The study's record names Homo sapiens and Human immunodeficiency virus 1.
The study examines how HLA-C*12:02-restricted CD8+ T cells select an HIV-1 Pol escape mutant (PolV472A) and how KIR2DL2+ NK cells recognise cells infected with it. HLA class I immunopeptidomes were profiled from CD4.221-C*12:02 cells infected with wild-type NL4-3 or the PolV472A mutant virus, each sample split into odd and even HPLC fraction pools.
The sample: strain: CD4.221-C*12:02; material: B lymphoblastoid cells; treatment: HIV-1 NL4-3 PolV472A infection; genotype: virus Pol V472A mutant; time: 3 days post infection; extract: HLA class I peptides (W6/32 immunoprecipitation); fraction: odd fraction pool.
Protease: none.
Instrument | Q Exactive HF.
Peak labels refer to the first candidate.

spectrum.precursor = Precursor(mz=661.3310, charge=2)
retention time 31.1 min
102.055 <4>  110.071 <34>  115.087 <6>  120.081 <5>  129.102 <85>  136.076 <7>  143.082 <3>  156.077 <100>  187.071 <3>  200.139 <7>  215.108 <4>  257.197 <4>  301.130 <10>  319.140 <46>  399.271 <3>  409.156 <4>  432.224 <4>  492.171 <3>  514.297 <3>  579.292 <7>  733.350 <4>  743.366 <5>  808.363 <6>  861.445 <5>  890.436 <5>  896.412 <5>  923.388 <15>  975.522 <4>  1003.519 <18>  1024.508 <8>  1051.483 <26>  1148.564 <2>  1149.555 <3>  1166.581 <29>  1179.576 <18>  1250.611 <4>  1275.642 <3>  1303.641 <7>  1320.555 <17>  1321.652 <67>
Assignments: 156.077 -> y1, 319.140 -> y2, 432.224 -> y3, 579.292 -> y4, 808.363 -> y6, 923.388 -> y7, 1051.483 -> y8, 1179.576 -> y9, 1250.611 -> y10, 143.082 -> b2, 399.271 -> b4, 514.297 -> b5, 743.366 -> b7, 890.436 -> b8, 1003.519 -> b9, 1166.581 -> b10, 301.130 -> y2-H2O, 1148.564 -> b10-H2O, 1149.555 -> b10-NH3, 115.087 -> a2, 975.522 -> a9, 1321.652 -> precursor, 200.139 -> int(AK), 257.197 -> int(KK), 492.171 -> int(DNDF), 110.071 -> immonium H, 120.081 -> immonium F, 136.076 -> immonium Y
Match: AAKKDNDFIYH
Conf.: 99%
Could also be: none in contention
Chemical formula: C60H88N16O18
Error: +0.9 ppm
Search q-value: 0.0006
Protein: Programmed cell death 6-interacting protein (PDCD6IP, Q8WUM4)
Location: 310-320
Protein's organism: Homo sapiens
Residues the ladder does not order: N6-D7